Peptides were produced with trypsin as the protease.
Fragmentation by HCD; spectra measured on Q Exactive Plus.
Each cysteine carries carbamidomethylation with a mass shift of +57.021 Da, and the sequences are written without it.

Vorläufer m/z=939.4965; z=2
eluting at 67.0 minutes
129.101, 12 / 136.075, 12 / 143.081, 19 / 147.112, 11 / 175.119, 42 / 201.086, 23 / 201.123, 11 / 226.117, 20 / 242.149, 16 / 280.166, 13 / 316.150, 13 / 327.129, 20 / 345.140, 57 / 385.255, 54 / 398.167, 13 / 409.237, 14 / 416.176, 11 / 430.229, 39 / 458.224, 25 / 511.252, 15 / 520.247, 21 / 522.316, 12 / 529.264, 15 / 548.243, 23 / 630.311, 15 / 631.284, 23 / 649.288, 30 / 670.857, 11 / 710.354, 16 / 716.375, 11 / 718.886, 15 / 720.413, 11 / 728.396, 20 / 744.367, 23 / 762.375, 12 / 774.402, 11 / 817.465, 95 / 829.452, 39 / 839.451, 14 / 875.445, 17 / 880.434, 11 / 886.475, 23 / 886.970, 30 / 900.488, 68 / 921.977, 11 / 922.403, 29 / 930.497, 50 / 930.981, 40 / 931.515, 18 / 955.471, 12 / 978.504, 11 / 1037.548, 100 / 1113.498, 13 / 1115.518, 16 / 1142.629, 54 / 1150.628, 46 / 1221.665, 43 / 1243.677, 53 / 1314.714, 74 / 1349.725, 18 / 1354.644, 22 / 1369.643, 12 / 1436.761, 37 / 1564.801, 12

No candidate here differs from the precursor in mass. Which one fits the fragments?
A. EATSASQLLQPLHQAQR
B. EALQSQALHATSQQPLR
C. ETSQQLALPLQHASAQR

B fits best. Per candidate, the matched b and y ions number 3 for A, 16 for B and 1 for C.

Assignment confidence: 99%
What each peak is:
mz,ion
175.119,y1
201.086,b2
226.117,int QP
242.149,int LQ
385.255,y3
511.252,b5-H2O
529.264,b5
710.354,b7-H2O
718.886,y13^2+
728.396,y6
774.402,y14-NH3^2+
829.452,y7
839.451,y15^2+
900.488,y8
930.497,precursor-H2O^2+
930.981,precursor-NH3^2+
978.504,b9
1037.548,y9
1150.628,y10
1221.665,y11
1349.725,y12
1436.761,y13
1564.801,y14